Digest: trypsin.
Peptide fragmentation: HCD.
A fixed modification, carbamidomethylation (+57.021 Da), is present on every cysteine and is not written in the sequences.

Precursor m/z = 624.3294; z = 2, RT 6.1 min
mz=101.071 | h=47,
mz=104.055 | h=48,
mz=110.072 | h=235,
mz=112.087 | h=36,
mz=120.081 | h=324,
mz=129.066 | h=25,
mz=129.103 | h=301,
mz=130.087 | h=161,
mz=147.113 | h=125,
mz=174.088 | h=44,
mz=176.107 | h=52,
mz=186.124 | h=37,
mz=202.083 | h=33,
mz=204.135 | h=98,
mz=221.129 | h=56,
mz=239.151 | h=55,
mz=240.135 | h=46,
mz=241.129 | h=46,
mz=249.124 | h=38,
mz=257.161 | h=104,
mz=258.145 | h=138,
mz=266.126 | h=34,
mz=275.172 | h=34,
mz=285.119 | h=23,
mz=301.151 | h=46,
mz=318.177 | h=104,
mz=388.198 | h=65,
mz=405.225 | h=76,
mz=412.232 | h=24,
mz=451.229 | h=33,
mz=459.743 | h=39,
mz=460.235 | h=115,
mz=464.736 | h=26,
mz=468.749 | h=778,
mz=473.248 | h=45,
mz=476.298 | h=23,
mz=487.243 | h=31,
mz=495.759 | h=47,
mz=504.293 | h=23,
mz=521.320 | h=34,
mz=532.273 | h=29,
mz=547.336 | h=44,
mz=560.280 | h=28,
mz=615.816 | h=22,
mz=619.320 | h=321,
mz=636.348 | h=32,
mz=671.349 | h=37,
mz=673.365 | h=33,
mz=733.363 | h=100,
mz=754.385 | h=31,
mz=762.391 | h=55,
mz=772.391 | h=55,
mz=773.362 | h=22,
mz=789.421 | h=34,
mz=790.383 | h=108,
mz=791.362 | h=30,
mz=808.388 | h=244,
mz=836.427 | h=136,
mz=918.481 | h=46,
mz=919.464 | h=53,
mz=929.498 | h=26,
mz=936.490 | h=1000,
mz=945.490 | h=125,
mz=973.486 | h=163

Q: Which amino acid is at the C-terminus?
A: The residue is lysine (K).

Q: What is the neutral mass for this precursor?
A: Applying (m/z − 1.00728) × 2 yields 1246.644 Da.

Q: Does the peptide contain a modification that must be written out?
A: The answer is no.

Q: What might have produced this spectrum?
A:
  NSTLRTYHQK 98%

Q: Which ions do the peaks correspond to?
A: 147.11 y1, 275.17 y2, 412.23 y3, 202.08 b2, 673.37 b6, 836.43 b7, 973.49 b8, 487.24 b8²⁺, 129.10 y1-H2O, 130.09 y1-NH3, 257.16 y2-H2O, 258.15 y2-NH3, 285.12 b3-H2O, 174.09 a2, 945.49 a8, 615.82 prec-NH3²⁺, 101.07 imm(Q), 110.07 imm(H), 112.09 imm(R-NH3)